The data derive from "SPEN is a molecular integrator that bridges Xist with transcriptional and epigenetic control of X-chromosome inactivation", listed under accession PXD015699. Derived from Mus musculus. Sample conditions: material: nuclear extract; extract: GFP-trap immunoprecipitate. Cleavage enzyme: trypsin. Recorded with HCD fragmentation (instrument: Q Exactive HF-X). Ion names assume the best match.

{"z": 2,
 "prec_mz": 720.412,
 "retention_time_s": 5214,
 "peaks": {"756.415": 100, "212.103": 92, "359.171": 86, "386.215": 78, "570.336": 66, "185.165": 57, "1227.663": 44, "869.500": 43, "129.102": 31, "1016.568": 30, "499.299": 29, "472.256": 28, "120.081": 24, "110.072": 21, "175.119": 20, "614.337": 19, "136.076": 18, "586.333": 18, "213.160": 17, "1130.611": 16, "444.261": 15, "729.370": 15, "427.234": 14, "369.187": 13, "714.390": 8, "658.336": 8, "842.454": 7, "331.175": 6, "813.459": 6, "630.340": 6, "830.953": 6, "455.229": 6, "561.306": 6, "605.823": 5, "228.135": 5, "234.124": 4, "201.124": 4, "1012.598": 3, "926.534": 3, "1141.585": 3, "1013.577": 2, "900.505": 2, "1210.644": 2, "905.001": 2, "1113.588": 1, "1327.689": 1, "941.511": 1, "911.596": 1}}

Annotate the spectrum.
- 756.415: y(6)
- 212.103: int PN
- 359.171: int PNF
- 386.215: y(3)
- 570.336: y(5)
- 185.165: a(2)
- 1227.663: y(10)
- 869.500: y(7)
- 1016.568: y(8)
- 499.299: y(4)
- 472.256: int PNFL
- 120.081: imm. F
- 175.119: y(1)
- 614.337: y(10)^2+
- 213.160: b(2)
- 1130.611: y(9)
- 729.370: int PNFLWA
- 369.187: y(3)-17
- 658.336: int PNFLW
- 605.823: y(10)-17^2+
- 1210.644: y(10)-17
- 1113.588: y(9)-17

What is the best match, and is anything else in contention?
{"LVPNFLWAIPNR": "secure"}

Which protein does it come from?
Protein BEX4 (Bex4, Q9CWT2), residues 56 to 67.

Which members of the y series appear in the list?
y1, y3, y4, y5, y6, y7, y8, y9 and y10.

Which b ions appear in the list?
b2.